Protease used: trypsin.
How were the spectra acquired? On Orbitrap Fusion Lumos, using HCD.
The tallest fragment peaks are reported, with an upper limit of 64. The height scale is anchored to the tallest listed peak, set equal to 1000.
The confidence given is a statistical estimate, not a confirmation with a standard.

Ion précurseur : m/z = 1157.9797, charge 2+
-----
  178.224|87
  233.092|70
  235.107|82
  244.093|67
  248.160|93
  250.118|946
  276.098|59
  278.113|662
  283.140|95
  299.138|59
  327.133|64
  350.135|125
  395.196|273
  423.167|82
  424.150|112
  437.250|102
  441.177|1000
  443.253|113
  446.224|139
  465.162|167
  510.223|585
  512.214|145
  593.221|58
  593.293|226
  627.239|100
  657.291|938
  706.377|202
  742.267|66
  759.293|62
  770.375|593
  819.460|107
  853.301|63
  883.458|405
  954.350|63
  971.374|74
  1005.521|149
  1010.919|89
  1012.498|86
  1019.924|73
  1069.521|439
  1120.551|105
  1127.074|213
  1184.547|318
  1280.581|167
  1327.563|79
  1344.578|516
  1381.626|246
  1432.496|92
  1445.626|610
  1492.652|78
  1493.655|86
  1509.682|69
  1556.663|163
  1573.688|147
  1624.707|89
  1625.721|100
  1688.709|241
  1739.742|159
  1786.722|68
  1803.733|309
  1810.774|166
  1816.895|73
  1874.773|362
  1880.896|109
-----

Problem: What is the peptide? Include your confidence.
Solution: {"NYYADN[+0.9840]QTC[+57.0215]DGELLFN[+0.9840]M[+15.9949]TK": "secure"}

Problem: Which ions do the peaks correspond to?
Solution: 235.107 [internal YA], 244.093 [internal N[+0.9840]Q], 248.160 [y2], 250.118 [a2], 278.113 [b2], 299.138 [internal YY-CO], 327.133 [internal YY], 350.135 [internal YAD], 395.196 [y3], 423.167 [b3-H2O], 424.150 [b3-NH3], 441.177 [b3], 446.224 [y4-CH4SO], 465.162 [internal YADN[+0.9840]], 510.223 [y4], 512.214 [b4], 593.293 [y5-CH4SO], 627.239 [b5], 657.291 [y5], 706.377 [y6-CH4SO], 742.267 [b6], 770.375 [y6], 819.460 [y7-CH4SO], 853.301 [b7-NH3], 883.458 [y7], 954.350 [b8-NH3], 971.374 [b8], 1005.521 [y9-CH4SO], 1010.919 [y17-NH3++], 1012.498 [y8], 1069.521 [y9], 1120.551 [y10-CH4SO], 1184.547 [y10], 1280.581 [y11-CH4SO], 1327.563 [y11-NH3], 1344.578 [y11], 1381.626 [y12-CH4SO], 1432.496 [b12], 1445.626 [y12], 1509.682 [y13-CH4SO], 1556.663 [y13-NH3], 1573.688 [y13], 1624.707 [y14-CH4SO], 1625.721 [y14-CH4SO isotope], 1688.709 [y14], 1739.742 [y15-CH4SO], 1786.722 [y15-NH3], 1803.733 [y15], 1810.774 [y16-CH4SO], 1874.773 [y16]

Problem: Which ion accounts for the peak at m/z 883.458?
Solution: m/z 883.458 is identified as y7, representing the last 7 residues (LLFNMTK), charge 1+.

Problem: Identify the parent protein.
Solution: Fibrillin-1 (FBN1, P35555), residues 1698 to 1716.